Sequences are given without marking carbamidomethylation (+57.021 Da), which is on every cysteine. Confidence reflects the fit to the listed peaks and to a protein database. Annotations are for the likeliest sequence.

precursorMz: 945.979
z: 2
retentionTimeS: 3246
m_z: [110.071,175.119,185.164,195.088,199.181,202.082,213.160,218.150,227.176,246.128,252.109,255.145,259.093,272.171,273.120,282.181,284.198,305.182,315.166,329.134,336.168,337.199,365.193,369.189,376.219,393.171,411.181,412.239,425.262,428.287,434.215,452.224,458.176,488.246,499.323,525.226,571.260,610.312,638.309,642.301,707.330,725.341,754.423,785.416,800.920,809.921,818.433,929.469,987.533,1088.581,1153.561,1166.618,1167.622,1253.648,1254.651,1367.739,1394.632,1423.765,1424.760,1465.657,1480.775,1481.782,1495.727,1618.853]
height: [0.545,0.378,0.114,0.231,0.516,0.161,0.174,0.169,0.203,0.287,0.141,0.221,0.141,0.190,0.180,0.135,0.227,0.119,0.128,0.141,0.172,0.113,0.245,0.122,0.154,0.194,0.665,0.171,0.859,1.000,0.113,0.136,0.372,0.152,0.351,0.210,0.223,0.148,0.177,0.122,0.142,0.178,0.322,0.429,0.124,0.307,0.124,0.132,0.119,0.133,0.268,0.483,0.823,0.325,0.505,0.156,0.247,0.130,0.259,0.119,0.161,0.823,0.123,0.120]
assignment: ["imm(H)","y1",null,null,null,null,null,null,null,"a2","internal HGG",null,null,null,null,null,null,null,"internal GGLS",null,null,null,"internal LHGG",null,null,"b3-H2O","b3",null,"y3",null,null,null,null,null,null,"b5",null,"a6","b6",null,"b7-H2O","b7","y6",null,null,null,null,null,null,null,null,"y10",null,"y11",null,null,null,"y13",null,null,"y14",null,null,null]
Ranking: {"CLHGGLSPSIDTLDHIR": "99%"}
Molecular formula: C80H131N25O26S; Theoretical neutral mass: 1889.9418 Da; Cleavages seen: 8 of 16

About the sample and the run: The sample was prepared from Homo sapiens. Ion dissociation was performed by HCD.